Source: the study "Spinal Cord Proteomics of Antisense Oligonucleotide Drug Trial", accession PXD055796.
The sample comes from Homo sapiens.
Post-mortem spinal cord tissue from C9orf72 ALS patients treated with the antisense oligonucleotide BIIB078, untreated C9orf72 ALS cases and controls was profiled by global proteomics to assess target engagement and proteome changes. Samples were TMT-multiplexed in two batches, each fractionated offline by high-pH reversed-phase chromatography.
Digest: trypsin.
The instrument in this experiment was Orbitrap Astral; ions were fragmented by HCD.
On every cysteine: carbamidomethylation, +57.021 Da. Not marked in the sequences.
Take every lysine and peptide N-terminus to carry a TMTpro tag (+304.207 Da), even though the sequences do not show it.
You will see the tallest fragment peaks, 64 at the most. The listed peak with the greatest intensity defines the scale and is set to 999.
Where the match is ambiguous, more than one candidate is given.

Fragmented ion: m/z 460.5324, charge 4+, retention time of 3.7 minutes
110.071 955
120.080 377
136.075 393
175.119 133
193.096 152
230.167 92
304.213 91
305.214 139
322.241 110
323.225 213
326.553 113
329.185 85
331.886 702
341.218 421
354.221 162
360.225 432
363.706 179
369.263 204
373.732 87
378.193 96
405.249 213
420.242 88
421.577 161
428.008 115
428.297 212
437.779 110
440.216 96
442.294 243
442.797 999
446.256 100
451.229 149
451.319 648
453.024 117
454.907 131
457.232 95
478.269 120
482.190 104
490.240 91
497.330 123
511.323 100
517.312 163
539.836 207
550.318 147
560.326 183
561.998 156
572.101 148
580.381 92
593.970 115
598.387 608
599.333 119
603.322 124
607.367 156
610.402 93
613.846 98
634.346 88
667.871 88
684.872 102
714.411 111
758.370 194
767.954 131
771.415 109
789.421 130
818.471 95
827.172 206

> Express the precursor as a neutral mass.
The m/z less the proton mass (1.00728), all multiplied by 4, is 1838.100 Da.

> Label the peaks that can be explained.
451.32 is y1; 598.39 is y2; 818.47 is y4; 478.27 is y5++; 369.26 is b1++; 442.80 is b2++; 511.32 is b3++; 341.22 is b3+++; 539.84 is b4++; 360.23 is b4+++; 580.38 is y2-H2O; 110.07 is imm H; 120.08 is imm F; 136.08 is imm Y; 305.21 is whole tag

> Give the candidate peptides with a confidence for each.
1. KFHGYFK - very high, 99%

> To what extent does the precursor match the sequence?
The theoretical m/z is 460.5329, which gives an error of -1.1 ppm.